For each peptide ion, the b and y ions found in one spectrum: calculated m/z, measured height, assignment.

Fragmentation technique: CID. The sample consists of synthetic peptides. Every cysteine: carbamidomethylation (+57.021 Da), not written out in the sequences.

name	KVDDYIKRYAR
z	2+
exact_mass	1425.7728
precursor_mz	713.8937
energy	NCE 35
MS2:
246.156|1 (y2),
343.198|5 (b3),
403.753|1 (y6 2+),
409.219|7 (y3),
458.225|14 (b4),
485.285|83 (y7 2+),
542.799|100 (y8 2+),
565.320|3 (y4),
591.319|1 (b9 2+),
600.312|13 (y9 2+),
621.288|2 (b5),
626.838|5 (b10 2+),
649.846|8 (y10 2+),
693.415|5 (y5),
734.372|2 (b6),
806.500|2 (y6),
862.467|2 (b7),
969.563|25 (y7),
1018.568|3 (b8),
1084.590|4 (y8),
1181.631|2 (b9),
1252.668|11 (b10)

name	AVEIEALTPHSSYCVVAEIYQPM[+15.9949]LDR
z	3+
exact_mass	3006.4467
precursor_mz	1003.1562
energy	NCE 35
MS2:
290.146|1 (y2),
403.230|2 (y3),
413.239|2 (b4),
526.266|2 (y8 2+),
531.285|4 (b10 2+),
542.282|2 (b5),
550.265|1 (y4),
574.801|2 (b11 2+),
590.787|2 (y9 2+),
613.319|6 (b6),
618.317|5 (b12 2+),
626.306|4 (y10 2+),
647.318|96 (y5),
675.840|5 (y11 2+),
699.849|5 (b13 2+),
725.374|7 (y12 2+),
726.403|18 (b7),
775.377|66 (y6),
779.864|8 (b14 2+),
805.389|5 (y13 2+),
827.451|15 (b8),
829.398|31 (b15 2+),
878.932|42 (b16 2+),
886.921|5 (y14 2+),
914.451|36 (b17 2+),
924.504|5 (b9),
930.437|12 (y15 2+),
938.440|100 (y7),
973.953|8 (y16 2+),
978.972|76 (b18 2+),
1035.514|84 (b19 2+),
1042.482|4 (y17 2+),
1051.524|25 (y8),
1061.563|4 (b10),
1091.009|12 (y18 2+),
1117.046|80 (b20 2+),
1141.533|11 (y19 2+),
1148.595|5 (b11),
1181.075|72 (b21 2+),
1198.075|7 (y20 2+),
1229.602|2 (b22 2+),
1233.593|6 (y21 2+),
1235.627|2 (b12),
1251.604|19 (y10),
1298.115|5 (y22 2+),
1303.119|5 (b23 2+),
1350.672|6 (y11),
1354.657|5 (y23 2+),
1359.661|8 (b24 2+),
1398.690|5 (b13),
1417.175|7 (b25 2+),
1419.178|4 (y24 2+),
1449.741|2 (y12),
1558.721|4 (b14),
1609.771|2 (y13),
1657.789|5 (b15),
1756.857|5 (b16),
1956.937|2 (b18)

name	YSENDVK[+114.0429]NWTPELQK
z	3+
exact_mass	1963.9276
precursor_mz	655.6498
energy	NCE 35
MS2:
251.103|5 (b2),
275.171|1 (y2),
307.679|6 (y5 2+),
358.203|4 (y6 2+),
380.145|2 (b3),
388.255|3 (y3),
451.243|2 (y7 2+),
475.714|2 (b7 2+),
494.188|3 (b4),
508.264|5 (y8 2+),
517.298|3 (y4),
532.736|3 (b8 2+),
609.215|25 (b5),
614.351|100 (y5),
625.775|10 (b9 2+),
629.333|18 (y9 2+),
676.299|11 (b10 2+),
678.867|11 (y10 2+),
708.284|17 (b6),
715.398|53 (y6),
724.826|1 (b11 2+),
736.381|6 (y11 2+),
789.347|1 (b12 2+),
793.402|13 (y12 2+),
845.889|2 (b13 2+),
857.923|42 (y13 2+),
901.478|45 (y7),
909.918|9 (b14 2+),
950.421|8 (b7),
1015.521|8 (y8),
1064.464|4 (b8),
1250.544|1 (b9),
1351.591|2 (b10)

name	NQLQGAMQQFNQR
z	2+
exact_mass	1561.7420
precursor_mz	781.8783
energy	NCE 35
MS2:
243.109|12 (b2),
303.178|7 (y2),
356.193|25 (b3),
410.707|2 (y6 2+),
417.220|29 (y3),
484.251|15 (b4),
511.745|3 (y8 2+),
541.273|4 (b5),
564.289|48 (y4),
604.285|7 (y10 2+),
612.310|18 (b6),
660.828|44 (y11 2+),
692.347|50 (y5),
724.857|6 (y12 2+),
743.350|17 (b7),
820.406|52 (y6),
871.409|16 (b8),
951.447|48 (y7),
999.468|20 (b9),
1022.484|17 (y8),
1079.505|100 (y9),
1146.536|25 (b10),
1207.564|49 (y10),
1260.579|9 (b11),
1320.648|27 (y11),
1388.638|8 (b12)

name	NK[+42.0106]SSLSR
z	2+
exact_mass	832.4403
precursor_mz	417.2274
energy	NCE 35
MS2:
175.119|3 (y1),
262.151|8 (y2),
285.156|66 (b2),
360.206|12 (y6 2+),
372.188|7 (b3),
375.235|6 (y3),
459.220|1 (b4),
462.267|18 (y4),
549.299|100 (y5),
572.304|2 (b5),
719.405|1 (y6)

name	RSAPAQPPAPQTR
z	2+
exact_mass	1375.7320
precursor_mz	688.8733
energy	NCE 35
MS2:
276.167|3 (y2),
315.178|6 (b3),
438.738|3 (b9 2+),
483.267|13 (b5),
501.278|16 (y4),
567.307|3 (y11 2+),
610.823|6 (y12 2+),
611.326|100 (b6),
669.368|10 (y6),
708.379|6 (b7),
766.421|74 (y7),
876.469|65 (b9),
894.479|6 (y8),
1062.569|23 (y10),
1101.580|10 (b11),
1133.606|16 (y11),
1202.628|16 (b12),
1220.638|29 (y12)

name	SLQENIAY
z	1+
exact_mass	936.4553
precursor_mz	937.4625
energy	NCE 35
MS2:
458.225|2 (b4),
480.245|3 (y4),
572.267|9 (b5),
609.288|8 (y5),
685.352|100 (b6),
737.346|6 (y6),
756.389|64 (b7)